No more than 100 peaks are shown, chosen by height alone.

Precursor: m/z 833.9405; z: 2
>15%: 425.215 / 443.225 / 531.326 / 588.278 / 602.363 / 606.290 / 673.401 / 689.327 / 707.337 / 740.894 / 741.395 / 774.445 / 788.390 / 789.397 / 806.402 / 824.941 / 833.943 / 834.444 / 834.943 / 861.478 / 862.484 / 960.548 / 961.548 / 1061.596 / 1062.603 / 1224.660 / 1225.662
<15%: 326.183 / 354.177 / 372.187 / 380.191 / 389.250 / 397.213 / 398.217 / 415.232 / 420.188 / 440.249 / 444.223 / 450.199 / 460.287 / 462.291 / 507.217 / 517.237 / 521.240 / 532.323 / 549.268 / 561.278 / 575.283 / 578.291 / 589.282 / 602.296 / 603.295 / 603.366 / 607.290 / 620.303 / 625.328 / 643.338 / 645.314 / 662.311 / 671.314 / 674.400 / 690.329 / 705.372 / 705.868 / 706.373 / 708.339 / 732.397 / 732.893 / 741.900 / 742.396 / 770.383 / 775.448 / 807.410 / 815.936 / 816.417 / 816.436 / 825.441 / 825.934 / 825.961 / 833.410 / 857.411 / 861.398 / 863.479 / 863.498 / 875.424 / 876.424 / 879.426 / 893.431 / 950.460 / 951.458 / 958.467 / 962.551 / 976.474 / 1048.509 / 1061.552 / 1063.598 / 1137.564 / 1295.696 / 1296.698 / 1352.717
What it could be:
1) SVAGGAYTVSTAAAATIR, 99%
Theoretical neutral mass: 1665.8686 Da; Explained intensity: 88%; Bonds covered: 14 of 17; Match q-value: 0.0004; Neutral mass: 1665.866 Da
Interpreted peaks: y(3) (389.250), y(4) (460.287), y(5) (531.326), y(6) (602.363), y(7) (673.401), y(8) (774.445), y(9) (861.478), y(10) (960.548), y(11) (1061.596), y(12) (1224.660), y(13) (1295.696), y(14) (1352.717), y(15)++ (705.372), y(16)++ (740.894), b(5) (372.187), b(6) (443.225), b(7) (606.290), b(8) (707.337), b(9) (806.402), b(10) (893.431), b(5)-H2O (354.177), b(6)-H2O (425.215), b(7)-H2O (588.278), b(8)-H2O (689.327), b(9)-H2O (788.390), b(10)-H2O (875.424), b(11)-H2O (976.474), a(6) (415.232), a(7) (578.291), prec-H2O++ (824.941), prec++ (833.943), b(7)-H2O isotope (589.282), y(6) isotope (603.366), b(7) isotope (607.290), y(7) isotope (674.400), b(8)-H2O isotope (690.329), y(15)++ isotope (705.868), y(15)++ 2nd isotope (706.373), b(8) isotope (708.339), y(16)++ isotope (741.395), y(16)++ 2nd isotope (741.900), y(16)++ 3rd isotope (742.396), y(8) isotope (775.448), b(9)-H2O isotope (789.397), b(9) isotope (807.410), prec-H2O++ isotope (825.441), prec++ isotope (834.444), prec++ 2nd isotope (834.943), y(9) isotope (862.484), b(10)-H2O isotope (876.424), y(10) isotope (961.548), y(10) 2nd isotope (962.551), y(11) isotope (1062.603), y(11) 2nd isotope (1063.598), y(12) isotope (1225.662), y(13) isotope (1296.698)

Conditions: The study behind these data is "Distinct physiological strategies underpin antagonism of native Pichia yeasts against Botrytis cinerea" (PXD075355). Species in the dataset: Pichia kudriavzevii and Pichia kluyveri. Sample conditions: material: cells from culture; treatment: mono-culture. Proteins were proteolysed with trypsin. Note that the instrument was timsTOF Pro.